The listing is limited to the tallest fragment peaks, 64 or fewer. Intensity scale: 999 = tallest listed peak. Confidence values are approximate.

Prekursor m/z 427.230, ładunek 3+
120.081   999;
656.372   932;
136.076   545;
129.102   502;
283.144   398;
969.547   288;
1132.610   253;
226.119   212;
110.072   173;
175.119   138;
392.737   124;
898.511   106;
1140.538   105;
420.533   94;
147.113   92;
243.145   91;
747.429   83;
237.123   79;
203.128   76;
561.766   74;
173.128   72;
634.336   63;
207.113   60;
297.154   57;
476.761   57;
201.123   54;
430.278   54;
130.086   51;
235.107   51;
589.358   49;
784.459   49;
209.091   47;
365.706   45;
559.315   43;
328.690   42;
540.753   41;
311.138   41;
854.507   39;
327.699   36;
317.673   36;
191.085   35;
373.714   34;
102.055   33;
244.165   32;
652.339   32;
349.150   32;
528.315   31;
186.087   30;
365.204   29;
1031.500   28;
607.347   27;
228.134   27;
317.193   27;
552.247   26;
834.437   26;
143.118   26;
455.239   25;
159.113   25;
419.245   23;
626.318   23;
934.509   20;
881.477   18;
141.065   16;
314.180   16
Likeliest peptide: FYANKPELAAR
Confidence: 0.99
PTMs: none
Theoretical neutral mass: 1278.6721 Da
Bonds covered: 9 of 10
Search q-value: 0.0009
Residues the ladder does not order: none
Fragment annotation:
175.119,y1
317.193,y3
430.278,y4
559.315,y5
656.372,y6
328.690,y6^2
392.737,y7^2
898.511,y8
969.547,y9
1132.610,y10
311.138,b2
881.477,y8-NH3
476.761,y9-NH3^2
283.144,a2
186.087,internal-AN
207.113,internal-YA-CO
235.107,internal-YA
243.145,internal-NK
314.180,internal-ANK
349.150,internal-YAN
102.055,Imm-E
120.081,Imm-F
136.076,Imm-Y

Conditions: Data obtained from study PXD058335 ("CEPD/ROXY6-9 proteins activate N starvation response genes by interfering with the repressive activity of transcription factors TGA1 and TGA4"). Sample from Arabidopsis thaliana. Enzyme used for proteolysis: trypsin. Measured on Q Exactive HF. Charge deconvolution was applied to those fragments whose charge was readable.